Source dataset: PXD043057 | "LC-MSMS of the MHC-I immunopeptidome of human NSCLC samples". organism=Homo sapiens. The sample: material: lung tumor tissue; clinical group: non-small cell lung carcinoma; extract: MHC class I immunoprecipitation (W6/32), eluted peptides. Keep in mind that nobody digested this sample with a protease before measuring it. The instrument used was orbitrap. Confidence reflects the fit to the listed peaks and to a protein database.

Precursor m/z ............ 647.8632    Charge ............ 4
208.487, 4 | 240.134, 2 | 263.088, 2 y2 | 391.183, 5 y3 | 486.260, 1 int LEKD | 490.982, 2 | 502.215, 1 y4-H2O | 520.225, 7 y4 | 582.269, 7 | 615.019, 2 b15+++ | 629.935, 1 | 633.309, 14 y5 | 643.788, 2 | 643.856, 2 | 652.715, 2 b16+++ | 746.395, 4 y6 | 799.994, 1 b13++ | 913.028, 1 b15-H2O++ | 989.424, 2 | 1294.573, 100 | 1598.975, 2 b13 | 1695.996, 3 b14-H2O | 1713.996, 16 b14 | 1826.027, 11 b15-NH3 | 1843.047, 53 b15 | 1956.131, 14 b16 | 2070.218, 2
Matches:
1. KKKKKKNVKFPDEDEILEKDE [good]
Theoretical neutral mass: 2587.4221 Da
Intensity explained: 53%
Protein match: Eukaryotic translation initiation factor 2 subunit 2 (EIF2S2, P20042)
Organism: Homo sapiens
Measured neutral mass: 2587.424 Da
Order not shown by the fragments: K1-E13, D20-E21